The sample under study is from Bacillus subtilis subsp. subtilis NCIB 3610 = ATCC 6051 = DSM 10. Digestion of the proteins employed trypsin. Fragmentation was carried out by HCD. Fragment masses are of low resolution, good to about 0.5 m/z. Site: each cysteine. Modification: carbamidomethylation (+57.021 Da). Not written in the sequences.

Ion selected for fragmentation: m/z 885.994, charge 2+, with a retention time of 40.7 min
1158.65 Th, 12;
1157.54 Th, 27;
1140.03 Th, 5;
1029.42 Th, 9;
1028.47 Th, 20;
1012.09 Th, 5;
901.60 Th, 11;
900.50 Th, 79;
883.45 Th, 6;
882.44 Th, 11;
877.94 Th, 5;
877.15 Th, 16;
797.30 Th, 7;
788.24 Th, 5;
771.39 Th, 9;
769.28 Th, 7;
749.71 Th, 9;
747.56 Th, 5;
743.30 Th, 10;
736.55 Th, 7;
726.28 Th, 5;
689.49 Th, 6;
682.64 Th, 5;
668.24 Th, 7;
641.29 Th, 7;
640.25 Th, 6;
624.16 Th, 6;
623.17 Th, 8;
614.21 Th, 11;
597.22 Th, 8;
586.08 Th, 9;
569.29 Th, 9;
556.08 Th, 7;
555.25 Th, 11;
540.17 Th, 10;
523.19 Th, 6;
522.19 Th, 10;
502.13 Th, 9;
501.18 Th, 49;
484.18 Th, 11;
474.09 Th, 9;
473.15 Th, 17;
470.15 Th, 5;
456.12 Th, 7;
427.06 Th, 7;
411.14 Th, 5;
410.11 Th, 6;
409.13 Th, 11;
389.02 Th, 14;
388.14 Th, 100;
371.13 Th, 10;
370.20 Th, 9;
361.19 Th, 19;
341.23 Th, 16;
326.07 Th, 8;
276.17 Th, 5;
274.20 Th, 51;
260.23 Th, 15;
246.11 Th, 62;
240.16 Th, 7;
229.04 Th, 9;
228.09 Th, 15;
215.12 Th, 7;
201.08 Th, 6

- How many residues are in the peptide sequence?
  16 amino acid residues.

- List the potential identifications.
  - CLNLLEKPNGGTITIK (prob. 99%)

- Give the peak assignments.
  a2 246.11
y2 260.23
b2 274.20
y3 361.19
b3-H2O 370.20
b3-NH3 371.13
b3 388.14
b3 isotope 389.02
a4 473.15
b4-NH3 484.18
b4 501.18
b4 isotope 502.13
b5-NH3 597.22
b5 614.21
y7 689.49
b6-NH3 726.28
b6 743.30
y14 2+ 749.71
parent-H2O 2+ 877.15
y9-H2O 882.44
y9 900.50
y9 isotope 901.60
y10 1028.47
y10 isotope 1029.42
y11 1157.54
y11 isotope 1158.65

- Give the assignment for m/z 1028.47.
  mz=1028.47; ion=y10; description=the last 10 residues (KPNGGTITIK), charge 1+

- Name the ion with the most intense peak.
  m/z 388.14 corresponds to b3, i.e. the first 3 residues (CLN), charge 1+.

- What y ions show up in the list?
  y2, y3, y7, y9, y10, y11 and y14.

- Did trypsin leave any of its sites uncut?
  None.